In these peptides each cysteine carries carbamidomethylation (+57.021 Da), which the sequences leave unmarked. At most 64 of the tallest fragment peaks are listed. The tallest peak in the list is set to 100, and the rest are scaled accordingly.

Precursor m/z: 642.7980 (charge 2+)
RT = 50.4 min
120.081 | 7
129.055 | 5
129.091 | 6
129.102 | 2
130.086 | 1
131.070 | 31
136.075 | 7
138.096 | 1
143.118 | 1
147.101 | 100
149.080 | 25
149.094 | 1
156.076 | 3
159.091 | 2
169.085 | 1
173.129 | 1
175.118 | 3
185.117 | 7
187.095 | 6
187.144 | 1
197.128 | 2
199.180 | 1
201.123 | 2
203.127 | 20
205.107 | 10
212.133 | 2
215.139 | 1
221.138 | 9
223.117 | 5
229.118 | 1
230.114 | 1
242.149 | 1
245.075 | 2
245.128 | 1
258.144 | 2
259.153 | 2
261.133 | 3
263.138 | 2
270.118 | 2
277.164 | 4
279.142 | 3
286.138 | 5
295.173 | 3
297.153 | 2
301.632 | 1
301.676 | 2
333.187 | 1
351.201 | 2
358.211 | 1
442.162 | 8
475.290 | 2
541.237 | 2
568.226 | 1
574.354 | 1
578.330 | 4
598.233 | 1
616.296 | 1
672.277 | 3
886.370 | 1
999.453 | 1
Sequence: DGLLDVMVGDNH [fairly high]
Formula: C53H85N15O20S
Mass error: -0.1 ppm
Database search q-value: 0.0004
Protein match: Mucin-2 (Fcgbpl1, E9PVG8)
Location: 2529-2540
Specificity: one end was not made by the enzyme
Order not fixed by the main ion series: D1-L3, D5-V6, G9-D10
Peak identities: 156.076 (y1); 258.144 (a3); 270.118 (y2); 286.138 (b3); 442.162 (y4); 541.237 (y5); 672.277 (y6); 886.370 (y8); 999.453 (y9)

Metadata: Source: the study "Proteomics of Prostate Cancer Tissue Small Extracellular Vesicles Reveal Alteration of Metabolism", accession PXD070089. Sample: Mus musculus. The study compares the proteome of small extracellular vesicles isolated from orthotopic prostate tumours in nude mice with those from normal prostate tissue, to find metabolic changes linked to prostate cancer. Tumours came from implanted luciferase-labelled prostate cancer cells, and tissues were harvested after four weeks. Conditions of this sample: material: prostate tissue small extracellular vesicles; extract: ultracentrifugation with iodixanol density cushion. The peptides result from digestion with trypsin. Instrument: Q Exactive HF (fragmentation by HCD).